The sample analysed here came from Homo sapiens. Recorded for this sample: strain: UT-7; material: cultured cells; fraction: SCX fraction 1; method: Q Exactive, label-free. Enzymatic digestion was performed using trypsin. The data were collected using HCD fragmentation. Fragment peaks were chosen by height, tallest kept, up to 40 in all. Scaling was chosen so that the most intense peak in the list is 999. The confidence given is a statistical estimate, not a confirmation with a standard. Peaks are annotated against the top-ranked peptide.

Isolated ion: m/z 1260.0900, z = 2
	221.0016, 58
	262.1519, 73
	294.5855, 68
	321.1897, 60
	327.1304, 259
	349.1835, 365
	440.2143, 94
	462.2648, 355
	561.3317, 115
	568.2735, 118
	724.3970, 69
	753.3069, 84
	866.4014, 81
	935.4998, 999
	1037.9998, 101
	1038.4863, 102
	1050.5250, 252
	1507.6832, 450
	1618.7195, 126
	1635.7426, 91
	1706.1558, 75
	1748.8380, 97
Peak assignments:
y2	262.1519
y3	349.1835
y4	462.2648
y5	561.3317
y6	724.3970
y8	935.4998
y9	1050.5250
y14	1507.6832
y15	1635.7426
y16	1748.8380
y19++	1037.9998
y15-NH3	1618.7195
b7-NH3	753.3069
b8-NH3	866.4014
int NPD	327.1304
int DLNP	440.2143
int PDNLQ	568.2735
Top candidate: TDLNPDNLQGGDDLDPNYVLSSR at M+1
Est. probability: 85%
Also possible: other (confidence 15%)
Mods: none | Chemical formula: C105H164N30O42 | Monoisotopic mass: 2517.1619 Da | Bonds covered: 11 of 22 | Protein's organism: Homo sapiens | Neutral mass: 2518.165 Da (M+1 peak) | Residues whose order the peaks leave open: T1-N4, P5-N7, G10-L14, P16-N17, S22-R23